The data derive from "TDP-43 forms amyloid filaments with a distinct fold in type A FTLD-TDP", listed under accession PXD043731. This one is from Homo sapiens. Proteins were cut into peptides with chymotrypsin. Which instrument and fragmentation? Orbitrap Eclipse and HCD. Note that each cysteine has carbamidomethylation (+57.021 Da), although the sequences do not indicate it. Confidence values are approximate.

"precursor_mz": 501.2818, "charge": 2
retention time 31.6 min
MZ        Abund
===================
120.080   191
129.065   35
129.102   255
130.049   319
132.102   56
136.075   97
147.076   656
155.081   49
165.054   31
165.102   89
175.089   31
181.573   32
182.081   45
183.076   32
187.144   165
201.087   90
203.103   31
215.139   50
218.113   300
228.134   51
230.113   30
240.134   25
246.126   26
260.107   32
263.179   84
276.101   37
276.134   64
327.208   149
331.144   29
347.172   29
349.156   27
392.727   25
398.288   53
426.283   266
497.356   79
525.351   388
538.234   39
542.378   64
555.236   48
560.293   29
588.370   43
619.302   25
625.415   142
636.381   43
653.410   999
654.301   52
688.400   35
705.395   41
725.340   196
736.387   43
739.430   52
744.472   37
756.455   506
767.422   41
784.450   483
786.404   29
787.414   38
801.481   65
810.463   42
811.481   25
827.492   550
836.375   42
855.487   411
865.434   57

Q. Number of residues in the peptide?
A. It contains 9 residues.

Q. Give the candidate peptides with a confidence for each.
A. RAVVVQMAQ (confident, 99%)

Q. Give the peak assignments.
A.
y1+: 147.076
y2+: 218.113
y3+: 349.156
b4+: 426.283
b5+: 525.351
b5++: 263.179
b6+: 653.410
b7+: 784.450
b7++: 392.727
b8+: 855.487
y1-H2O+: 129.065
y1-NH3+: 130.049
y2-NH3+: 201.087
y3-H2O+: 331.144
b6-NH3+: 636.381
b7-NH3+: 767.422
a4+: 398.288
a5+: 497.356
a6+: 625.415
a7+: 756.455
a8+: 827.492
internal VQ: 228.134
internal QM: 260.107

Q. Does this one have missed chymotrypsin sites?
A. Zero missed sites.

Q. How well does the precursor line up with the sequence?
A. The mass error is +0.3 ppm, as the calculated m/z is 501.2817.

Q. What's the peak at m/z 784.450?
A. The peak at m/z 784.450 is assigned to b7+, which represents the first 7 residues (RAVVVQM), charge 1+.

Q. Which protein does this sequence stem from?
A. Membrane protein MLC1 (MLC1, Q15049), residues 369 to 377.